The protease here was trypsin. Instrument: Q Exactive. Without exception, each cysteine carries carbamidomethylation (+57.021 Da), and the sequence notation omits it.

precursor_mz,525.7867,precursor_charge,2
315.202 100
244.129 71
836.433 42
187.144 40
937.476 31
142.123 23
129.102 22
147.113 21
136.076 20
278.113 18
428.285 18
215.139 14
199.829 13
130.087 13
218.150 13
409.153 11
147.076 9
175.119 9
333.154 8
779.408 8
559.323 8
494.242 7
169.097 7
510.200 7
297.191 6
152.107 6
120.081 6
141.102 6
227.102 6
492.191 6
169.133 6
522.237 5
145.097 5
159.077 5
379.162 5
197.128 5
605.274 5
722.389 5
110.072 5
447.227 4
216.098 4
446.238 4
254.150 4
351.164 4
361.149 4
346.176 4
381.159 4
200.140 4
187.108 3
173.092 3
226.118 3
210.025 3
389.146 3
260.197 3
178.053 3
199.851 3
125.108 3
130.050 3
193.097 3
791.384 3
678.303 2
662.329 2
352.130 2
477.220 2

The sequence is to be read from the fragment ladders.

The precursor is at m/z 525.7867, its charge is 2+, and its neutral mass is 1049.559 Da.

y series | from C-terminus | start H2O + H+ (19.018):
y1 147.113: +128.095 = K
y2 218.150: +71.037 = A
y3 315.202: +97.052 = P
y4 428.285: +113.083 = L/I
y5 559.323: +131.038 = M
y6 722.389: +163.066 = Y
y7 779.408: +57.019 = G
y8 836.433: +57.025 = G
y9 937.476: +101.043 = T
Last y ion to whole peptide (MH+): 113.09 = L/I

We match the spectrum to ITGGYMLPAK, calculated mass 1049.558 Da. Caveat: nothing in these steps tells L from I.

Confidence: 99%
Peak identities:
- y1-H2O+, 129.102
- y1-NH3+, 130.087
- immonium Y, 136.076
- internal-PA-CO, 141.102
- y1+, 147.113
- internal-TG, 159.077
- internal-PA, 169.097
- a2+, 187.144
- b2-H2O+, 197.128
- y2-H2O+, 200.140
- b2+, 215.139
- internal-TGG, 216.098
- y2+, 218.150
- b3-H2O+, 254.150
- internal-GGY, 278.113
- y3-H2O+, 297.191
- y3+, 315.202
- internal-GYM, 352.130
- internal-TGGY, 379.162
- internal-GGYM, 409.153
- y4+, 428.285
- y5+, 559.323
- b6-H2O+, 605.274
- y6+, 722.389
- y7+, 779.408
- y8+, 836.433
- y9+, 937.476